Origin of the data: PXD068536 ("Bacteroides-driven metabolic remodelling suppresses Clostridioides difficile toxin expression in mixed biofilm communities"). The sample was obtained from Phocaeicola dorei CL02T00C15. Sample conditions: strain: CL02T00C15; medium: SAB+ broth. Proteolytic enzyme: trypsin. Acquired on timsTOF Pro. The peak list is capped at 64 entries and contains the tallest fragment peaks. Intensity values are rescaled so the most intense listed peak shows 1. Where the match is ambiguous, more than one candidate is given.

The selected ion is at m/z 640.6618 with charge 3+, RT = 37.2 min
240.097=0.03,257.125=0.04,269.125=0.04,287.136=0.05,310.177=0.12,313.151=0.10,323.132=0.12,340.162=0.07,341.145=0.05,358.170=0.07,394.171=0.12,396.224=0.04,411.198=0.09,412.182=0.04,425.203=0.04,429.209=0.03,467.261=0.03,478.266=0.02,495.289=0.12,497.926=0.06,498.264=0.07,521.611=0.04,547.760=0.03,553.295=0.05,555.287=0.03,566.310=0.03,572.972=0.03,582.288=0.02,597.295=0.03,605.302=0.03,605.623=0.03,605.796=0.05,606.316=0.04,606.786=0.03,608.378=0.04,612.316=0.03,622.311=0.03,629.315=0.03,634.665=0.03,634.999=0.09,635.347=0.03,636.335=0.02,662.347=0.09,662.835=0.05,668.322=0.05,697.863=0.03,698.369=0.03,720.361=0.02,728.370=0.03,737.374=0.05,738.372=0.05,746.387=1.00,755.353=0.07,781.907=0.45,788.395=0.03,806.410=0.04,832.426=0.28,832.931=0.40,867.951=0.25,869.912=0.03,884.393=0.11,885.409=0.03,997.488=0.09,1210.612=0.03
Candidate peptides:
1) ANATAPAINVIESDKDYK (prob. 99%)
Modified residues: none; Molecular formula: C83H134N22O30; Precursor mass error: -0.0 ppm; Cleavages seen: 14 of 17; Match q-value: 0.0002; Neutral mass: 1918.964 Da
Peaks accounted for:
240.097=0.03 b3-NH3,257.125=0.04 b3,269.125=0.04 int. NAT-H2O,287.136=0.05 int. NAT,310.177=0.12 y2,313.151=0.10 none,323.132=0.12 none,340.162=0.07 b4-H2O,341.145=0.05 b4-NH3,358.170=0.07 b4,394.171=0.12 none,396.224=0.04 int. PAIN,411.198=0.09 b5-H2O,412.182=0.04 b5-NH3,425.203=0.04 y3,429.209=0.03 b5,467.261=0.03 none,478.266=0.02 none,495.289=0.12 int. PAINV,497.926=0.06 none,498.264=0.07 none,521.611=0.04 none,547.760=0.03 none,553.295=0.05 y4,555.287=0.03 y15+++,566.310=0.03 none,572.972=0.03 none,582.288=0.02 none,597.295=0.03 b7,605.302=0.03 none,605.623=0.03 none,605.796=0.05 y10++,606.316=0.04 none,606.786=0.03 none,608.378=0.04 int. PAINVI,612.316=0.03 none,622.311=0.03 none,629.315=0.03 none,634.665=0.03 precursor-H2O+++,634.999=0.09 none,635.347=0.03 none,636.335=0.02 none,662.347=0.09 y11++,662.835=0.05 none,668.322=0.05 y5,697.863=0.03 y12++,698.369=0.03 y12++ 13C,720.361=0.02 none,728.370=0.03 none,737.374=0.05 y13-H2O++,738.372=0.05 none,746.387=1.00 y13++,755.353=0.07 y6,781.907=0.45 y14++,788.395=0.03 none,806.410=0.04 b9-H2O,832.426=0.28 y15++,832.931=0.40 y15++ 13C,867.951=0.25 y16++,869.912=0.03 none,884.393=0.11 y7,885.409=0.03 none,997.488=0.09 y8,1210.612=0.03 y10